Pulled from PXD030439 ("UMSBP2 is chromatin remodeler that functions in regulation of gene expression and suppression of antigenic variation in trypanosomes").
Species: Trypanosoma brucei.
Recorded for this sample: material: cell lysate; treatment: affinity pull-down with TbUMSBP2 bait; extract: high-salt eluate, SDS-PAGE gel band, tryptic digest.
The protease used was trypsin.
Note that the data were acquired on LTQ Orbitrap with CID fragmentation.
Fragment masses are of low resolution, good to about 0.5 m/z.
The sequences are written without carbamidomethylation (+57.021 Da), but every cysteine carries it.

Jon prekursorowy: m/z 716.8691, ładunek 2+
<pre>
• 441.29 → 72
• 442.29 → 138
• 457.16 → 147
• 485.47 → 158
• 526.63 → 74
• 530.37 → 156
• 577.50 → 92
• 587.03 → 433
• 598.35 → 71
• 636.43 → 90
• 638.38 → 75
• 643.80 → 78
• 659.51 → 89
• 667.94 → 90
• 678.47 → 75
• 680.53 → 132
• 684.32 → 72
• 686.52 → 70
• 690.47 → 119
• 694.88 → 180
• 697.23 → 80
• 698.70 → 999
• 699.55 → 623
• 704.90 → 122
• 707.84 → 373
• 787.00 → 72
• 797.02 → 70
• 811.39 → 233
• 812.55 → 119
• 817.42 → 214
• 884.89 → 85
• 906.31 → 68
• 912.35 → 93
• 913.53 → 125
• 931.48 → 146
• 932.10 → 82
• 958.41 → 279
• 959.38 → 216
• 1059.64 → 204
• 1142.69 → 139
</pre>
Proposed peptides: {"EMLTFNVIGHSGK": "very strong"}
Modifications: none
Chemical formula: C63H101N17O19S
Error: +3.9 ppm
Matched intensity: 46%
Bonds covered: 8 of 12
Organism: Trypanosoma brucei
Neutral mass: 1431.724 Da
Residues the ladder does not order: E1-M2, G9-H10, S11-K13
Fragment matches:
m/z 485.47: y5+
m/z 598.35: y6+ +I
m/z 697.23: y7+ +V
m/z 811.39: y8+ +N
m/z 958.41: y9+ +F
m/z 1059.64: y10+ +T
m/z 530.37: y10++
m/z 587.03: y11++ +L
m/z 1142.69: b10+
m/z 680.53: y7-NH3+
m/z 457.16: b4-H2O+
m/z 817.42: b7-H2O+
m/z 931.48: b8-NH3+
m/z 707.84: precursor-H2O++
m/z 812.55: y8+ M+1
m/z 959.38: y9+ M+1